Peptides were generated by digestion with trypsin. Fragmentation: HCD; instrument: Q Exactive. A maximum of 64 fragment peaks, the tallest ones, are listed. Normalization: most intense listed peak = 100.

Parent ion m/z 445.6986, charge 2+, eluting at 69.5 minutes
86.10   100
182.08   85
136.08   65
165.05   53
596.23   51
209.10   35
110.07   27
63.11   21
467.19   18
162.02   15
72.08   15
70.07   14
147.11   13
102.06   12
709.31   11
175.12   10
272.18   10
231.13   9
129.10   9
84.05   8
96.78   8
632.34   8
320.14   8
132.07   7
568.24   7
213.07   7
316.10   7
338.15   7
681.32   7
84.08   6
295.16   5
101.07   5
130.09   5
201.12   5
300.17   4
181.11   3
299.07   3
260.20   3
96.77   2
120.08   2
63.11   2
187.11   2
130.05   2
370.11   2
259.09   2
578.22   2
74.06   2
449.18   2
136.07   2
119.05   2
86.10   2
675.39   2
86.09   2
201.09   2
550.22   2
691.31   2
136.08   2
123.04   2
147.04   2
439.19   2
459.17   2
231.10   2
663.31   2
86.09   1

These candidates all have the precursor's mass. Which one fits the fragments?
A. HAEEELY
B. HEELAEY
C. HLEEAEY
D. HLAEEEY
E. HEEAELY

Final answer: A, HAEEELY.

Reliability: 98%
Annotation: E-H2O immonium (84.05), L/I immonium (86.10), E immonium (102.06), H immonium (110.07), Y immonium (136.08), a2 (181.11), y1 (182.08), int(AE) (201.09), b2 (209.10), int(EE-CO) (231.10), int(EE) (259.09), y2 (295.16), b3-H2O (320.14), b3 (338.15), a4 (439.19), b4-H2O (449.18), int(AEEE) (459.17), b4 (467.19), a5 (568.24), b5-H2O (578.22), b5 (596.23), a6 (681.32), b6-H2O (691.31), b6 (709.31)